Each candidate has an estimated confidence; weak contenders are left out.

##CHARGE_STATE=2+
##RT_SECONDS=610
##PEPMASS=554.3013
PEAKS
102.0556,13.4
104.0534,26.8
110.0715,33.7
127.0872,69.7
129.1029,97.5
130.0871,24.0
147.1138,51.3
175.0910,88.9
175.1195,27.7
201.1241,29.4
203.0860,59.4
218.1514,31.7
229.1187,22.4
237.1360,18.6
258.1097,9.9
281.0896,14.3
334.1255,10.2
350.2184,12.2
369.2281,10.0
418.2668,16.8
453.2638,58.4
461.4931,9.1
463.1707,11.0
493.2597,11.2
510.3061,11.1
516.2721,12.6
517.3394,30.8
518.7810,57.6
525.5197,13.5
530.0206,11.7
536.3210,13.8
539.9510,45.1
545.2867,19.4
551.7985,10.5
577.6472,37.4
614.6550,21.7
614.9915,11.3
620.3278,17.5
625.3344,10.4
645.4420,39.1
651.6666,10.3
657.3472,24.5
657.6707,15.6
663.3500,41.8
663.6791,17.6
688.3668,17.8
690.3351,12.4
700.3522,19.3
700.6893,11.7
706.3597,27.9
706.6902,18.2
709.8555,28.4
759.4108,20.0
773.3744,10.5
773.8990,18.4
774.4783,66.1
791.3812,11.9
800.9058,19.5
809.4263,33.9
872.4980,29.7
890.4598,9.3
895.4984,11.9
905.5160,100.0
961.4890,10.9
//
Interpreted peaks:
| m/z | ion |
|---|---|
| 147.1138 | y1+ +K |
| 218.1514 | y2+ +A |
| 418.2668 | y4+ +TV |
| 517.3394 | y5+ +V |
| 645.4420 | y6+ +K |
| 774.4783 | y7+ +E |
| 905.5160 | y8+ +M |
| 453.2638 | y8++ |
| 518.7810 | y9++ +M |
| 203.0860 | b2+ +AM |
| 334.1255 | b3+ +M |
| 463.1707 | b4+ +E |
| 690.3351 | b6+ +KV |
| 791.3812 | b7+ +T |
| 890.4598 | b8+ +V |
| 961.4890 | b9+ +A |
| 129.1029 | y1-H2O+ |
| 130.0871 | y1-NH3+ |
| 201.1241 | y2-NH3+ |
| 773.3744 | b7-H2O+ |
| 175.0910 | a2+ |
| 545.2867 | precursor-H2O++ |
| 102.0556 | Imm-E |
| 104.0534 | Imm-M |
Candidate peptides: {"AMMEKVTVAK": 0.99}
Chemical formula: C47H86N12O14S2
Precursor error: +4.7 ppm
Explained intensity: 52%
Cleavages seen: 9 of 9
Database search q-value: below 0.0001
Taxon: Acididesulfobacillus acetoxydans
Residues whose order the peaks leave open: none

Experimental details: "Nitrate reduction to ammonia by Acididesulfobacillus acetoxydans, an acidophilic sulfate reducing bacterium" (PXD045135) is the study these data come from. Sample organism: Acididesulfobacillus acetoxydans. Conditions of this sample: strain: DSM 29876; material: cells; medium: anoxic basal medium with glycerol and yeast extract; time: mid-exponential phase; treatment: sulfate as electron acceptor (20 mM sulfate). The enzyme used for digestion was trypsin. For these measurements the instrument was Orbitrap Exploris 480 and fragmentation was done by HCD.